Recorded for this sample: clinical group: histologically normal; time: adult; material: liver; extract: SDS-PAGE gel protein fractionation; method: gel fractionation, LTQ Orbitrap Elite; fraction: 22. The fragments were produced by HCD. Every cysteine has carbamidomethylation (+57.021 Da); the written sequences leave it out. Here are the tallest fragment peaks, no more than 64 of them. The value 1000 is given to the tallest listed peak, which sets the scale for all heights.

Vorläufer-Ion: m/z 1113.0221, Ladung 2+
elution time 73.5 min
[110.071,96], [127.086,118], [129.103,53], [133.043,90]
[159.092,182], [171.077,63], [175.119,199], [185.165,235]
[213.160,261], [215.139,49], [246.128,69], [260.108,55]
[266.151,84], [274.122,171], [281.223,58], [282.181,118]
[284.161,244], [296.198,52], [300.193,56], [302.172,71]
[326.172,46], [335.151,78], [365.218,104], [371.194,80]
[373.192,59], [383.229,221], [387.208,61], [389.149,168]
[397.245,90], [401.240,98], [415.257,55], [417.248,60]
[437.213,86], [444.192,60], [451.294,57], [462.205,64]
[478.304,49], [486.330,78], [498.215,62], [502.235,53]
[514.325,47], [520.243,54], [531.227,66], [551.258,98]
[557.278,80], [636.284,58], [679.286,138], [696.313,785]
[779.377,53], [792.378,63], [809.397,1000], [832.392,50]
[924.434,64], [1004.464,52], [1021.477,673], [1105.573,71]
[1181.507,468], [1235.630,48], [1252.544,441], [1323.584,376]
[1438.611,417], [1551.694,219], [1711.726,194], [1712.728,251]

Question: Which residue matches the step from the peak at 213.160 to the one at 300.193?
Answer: Observed 87.033, residue mass 87.032, matched to serine (S).

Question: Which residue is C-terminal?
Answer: Arginine [R].

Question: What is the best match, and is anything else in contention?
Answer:
1) VLSTLCLDAACPDLPTYCR (confidence 99%)

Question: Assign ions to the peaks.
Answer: immonium C(cam) = 133.043, y1 = 175.119, a2 = 185.165, b2 = 213.160, int. TL = 215.139, int. LC-28 = 246.128, int. LC = 274.122, b3-18 = 282.181, int. LST-18 = 284.161, b3 = 300.193, int. LST = 302.172, int. PDL = 326.172, y2 = 335.151, int. LDAA = 371.194, b4-18 = 383.229, int. LCL = 387.208, int. CLD = 389.149, b4 = 401.240, int. LSTL = 415.257, int. STLC = 462.205, a5 = 486.330, y3 = 498.215, int. LCLD = 502.235, b5 = 514.325, y5-17 = 679.286, y5 = 696.313, y6-17 = 792.378, y6 = 809.397, y8 = 1021.477, y9 = 1181.507, y10 = 1252.544, y11 = 1323.584, y12 = 1438.611, y13 = 1551.694, y14 = 1711.726, y14 13C = 1712.728

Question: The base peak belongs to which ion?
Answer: m/z 809.397 is labelled y6, which refers to the last 6 residues (LPTYCR), charge 1+.

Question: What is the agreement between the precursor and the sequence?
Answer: m/z calculated: 1113.0236. Resulting error: -1.3 ppm.

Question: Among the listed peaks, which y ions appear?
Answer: y1, y2, y3, y5, y6, y8, y9, y10, y11, y12, y13 and y14.